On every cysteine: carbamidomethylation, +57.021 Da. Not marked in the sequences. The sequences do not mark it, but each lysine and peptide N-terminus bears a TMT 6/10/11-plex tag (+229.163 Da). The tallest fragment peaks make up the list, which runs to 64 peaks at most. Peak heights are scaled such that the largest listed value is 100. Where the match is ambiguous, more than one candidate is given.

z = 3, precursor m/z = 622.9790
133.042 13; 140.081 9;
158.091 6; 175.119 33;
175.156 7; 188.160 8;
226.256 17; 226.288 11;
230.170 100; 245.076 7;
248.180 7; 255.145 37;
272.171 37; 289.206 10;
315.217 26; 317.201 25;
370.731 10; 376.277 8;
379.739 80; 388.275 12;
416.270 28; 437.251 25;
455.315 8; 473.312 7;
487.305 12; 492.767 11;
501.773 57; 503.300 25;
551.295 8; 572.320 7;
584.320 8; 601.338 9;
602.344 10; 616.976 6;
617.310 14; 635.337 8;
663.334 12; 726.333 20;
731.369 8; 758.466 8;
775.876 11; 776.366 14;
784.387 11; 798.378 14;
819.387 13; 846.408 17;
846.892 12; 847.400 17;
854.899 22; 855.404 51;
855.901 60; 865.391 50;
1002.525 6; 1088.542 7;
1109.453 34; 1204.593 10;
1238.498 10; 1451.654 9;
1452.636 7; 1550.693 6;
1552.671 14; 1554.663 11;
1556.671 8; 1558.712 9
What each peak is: {"y(1)": 175.119, "y(2)": 272.171, "y(3)²⁺": 315.217, "y(4)": 758.466, "y(4)²⁺": 379.739, "y(5)²⁺": 437.251, "y(6)²⁺": 501.773, "y(8)": 1204.593, "y(10)": 1451.654, "y(10)²⁺": 726.333, "y(11)²⁺": 775.876, "b(1)": 317.201, "b(2)": 416.270, "b(3)": 503.300, "b(4)": 663.334, "b(6)": 865.391, "b(8)": 1109.453, "b(9)": 1238.498, "b(10)²⁺": 798.378, "y(1)-NH3": 158.091, "y(2)-NH3": 255.145, "y(4)-H2O²⁺": 370.731, "y(6)-H2O²⁺": 492.767, "a(1)": 289.206, "a(2)": 388.275, "a(4)": 635.337, "precursor-H2O³⁺": 616.976, "precursor-NH3³⁺": 617.310, "DE internal": 245.076, "KP internal": 455.315, "EK internal": 487.305, "EDEK internal": 731.369, "imm(C(cam))": 133.042, "whole tag": 230.170}
Rank 1: SVSCSDEDEKPR
Estimated probability: 99%
Mods: only the fixed ones | Elemental formula: C70[13C]8H129N19[15N]2O29S | Calculated monoisotopic mass: 1865.9195 Da | Mass error: -2.3 ppm | Bond coverage: 10 of 11 | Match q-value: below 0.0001 | Species: Homo sapiens | Stretches of unproven order: S5-D6

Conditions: Source organism: Homo sapiens. The peptides come from proteins digested with trypsin. Setup: Orbitrap Fusion, HCD.